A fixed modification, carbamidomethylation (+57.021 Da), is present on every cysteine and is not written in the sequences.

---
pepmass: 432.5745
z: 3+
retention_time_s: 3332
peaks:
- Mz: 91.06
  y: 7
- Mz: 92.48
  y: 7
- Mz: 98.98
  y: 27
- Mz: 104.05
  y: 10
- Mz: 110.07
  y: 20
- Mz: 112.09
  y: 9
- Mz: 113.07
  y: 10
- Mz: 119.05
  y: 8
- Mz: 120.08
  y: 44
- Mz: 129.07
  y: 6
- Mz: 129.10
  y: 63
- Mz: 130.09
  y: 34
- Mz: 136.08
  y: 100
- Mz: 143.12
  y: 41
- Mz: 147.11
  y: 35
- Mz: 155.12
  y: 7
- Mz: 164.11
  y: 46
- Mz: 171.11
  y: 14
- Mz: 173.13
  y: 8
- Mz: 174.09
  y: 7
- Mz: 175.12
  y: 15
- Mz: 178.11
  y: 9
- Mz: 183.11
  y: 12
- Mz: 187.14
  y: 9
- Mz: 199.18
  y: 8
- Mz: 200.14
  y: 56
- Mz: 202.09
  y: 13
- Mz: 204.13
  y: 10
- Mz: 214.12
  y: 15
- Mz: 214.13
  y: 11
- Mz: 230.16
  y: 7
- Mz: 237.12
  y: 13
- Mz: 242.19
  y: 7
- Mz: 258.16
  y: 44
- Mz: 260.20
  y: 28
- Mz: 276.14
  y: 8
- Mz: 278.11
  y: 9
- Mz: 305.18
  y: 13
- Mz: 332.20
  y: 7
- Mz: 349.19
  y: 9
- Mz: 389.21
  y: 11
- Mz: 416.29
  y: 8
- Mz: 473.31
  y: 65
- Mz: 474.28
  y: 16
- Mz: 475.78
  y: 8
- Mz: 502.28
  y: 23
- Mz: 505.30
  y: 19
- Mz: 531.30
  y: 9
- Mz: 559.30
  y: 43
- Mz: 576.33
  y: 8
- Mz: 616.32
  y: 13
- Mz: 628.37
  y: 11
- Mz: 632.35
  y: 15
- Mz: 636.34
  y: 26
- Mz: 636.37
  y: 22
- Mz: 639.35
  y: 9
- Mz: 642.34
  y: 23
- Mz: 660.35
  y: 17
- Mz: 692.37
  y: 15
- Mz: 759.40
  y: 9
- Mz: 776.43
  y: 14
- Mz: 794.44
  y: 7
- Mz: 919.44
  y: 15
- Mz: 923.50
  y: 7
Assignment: RTPFGTYGGVLK 99%
Elemental formula: C60H94N16O16 | Mass error: -1.3 ppm | Explained intensity: 56% | Bonds covered: 9 of 11 | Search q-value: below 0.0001 | Species: Dicentrarchus labrax | Measured neutral mass: 1294.702 Da | Residues whose order the peaks leave open: R1-T2, G9-V10
Annotated peaks:
imm Y: 136.08
y5+: 473.31
y1-H2O+: 129.10
b2+: 258.16
imm F: 120.08
b5+: 559.30
y1+: 147.11
y1-NH3+: 130.09
y2+: 260.20
b6-H2O+: 642.34
b4+: 502.28
y6+: 636.37
b6+: 660.35
a4+: 474.28
a6+: 632.35
int GGV: 214.12
b9-H2O+: 919.44
y8-H2O+: 776.43
imm R-NH3: 112.09
a5+: 531.30
int YGG: 278.11
b3++: 178.11
y4+: 416.29
y2-H2O+: 242.19
y9-H2O+: 923.50
y8+: 794.44
a2+: 230.16

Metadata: The sample was prepared from Dicentrarchus labrax. The sample: material: liver; time: 85 days of feeding. The proteins had been digested by trypsin. Acquisition instrument: Q Exactive.